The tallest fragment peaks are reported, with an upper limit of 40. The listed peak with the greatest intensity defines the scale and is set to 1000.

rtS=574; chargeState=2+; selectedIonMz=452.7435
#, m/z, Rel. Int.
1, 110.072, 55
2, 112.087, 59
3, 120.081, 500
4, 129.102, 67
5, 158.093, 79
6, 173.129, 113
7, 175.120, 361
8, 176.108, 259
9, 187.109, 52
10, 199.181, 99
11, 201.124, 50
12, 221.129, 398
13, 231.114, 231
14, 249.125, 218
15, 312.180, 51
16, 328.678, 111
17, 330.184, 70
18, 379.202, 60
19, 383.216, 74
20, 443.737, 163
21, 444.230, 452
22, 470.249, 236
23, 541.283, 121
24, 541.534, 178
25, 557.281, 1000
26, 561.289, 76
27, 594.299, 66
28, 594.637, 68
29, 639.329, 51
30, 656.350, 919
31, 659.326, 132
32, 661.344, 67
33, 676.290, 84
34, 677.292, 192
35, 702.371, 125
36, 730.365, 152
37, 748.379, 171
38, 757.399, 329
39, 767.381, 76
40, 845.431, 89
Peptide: FTVSSAHR
Match probability: 90%
Chemical formula: C39H61N13O12
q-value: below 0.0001
Observed mass: 903.472 Da
Residues the ladder does not order: none
What each peak is:
* 110.072 = imm(H)
* 112.087 = imm(R-NH3)
* 120.081 = imm(F)
* 158.093 = y1-NH3
* 173.129 = internal TV-CO
* 175.120 = y1
* 187.109 = internal VS
* 201.124 = internal TV
* 221.129 = a2
* 231.114 = b2-H2O
* 249.125 = b2
* 312.180 = y2
* 328.678 = y6^2
* 330.184 = b3-H2O
* 379.202 = y7^2
* 383.216 = y3
* 443.737 = precursor-H2O^2
* 470.249 = y4
* 557.281 = y5
* 639.329 = y6-NH3
* 656.350 = y6
* 757.399 = y7

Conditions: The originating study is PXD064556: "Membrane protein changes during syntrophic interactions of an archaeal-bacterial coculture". Species listed for the study: Nitratidesulfovibrio vulgaris str. Hildenborough and Methanococcus maripaludis S2. Recorded for this sample: material: whole cells; medium: CCMA medium, anaerobic, 37 °C; time: stationary phase. The proteins were cleaved with trypsin. MS/MS on Orbitrap Exploris 480, fragmentation by HCD.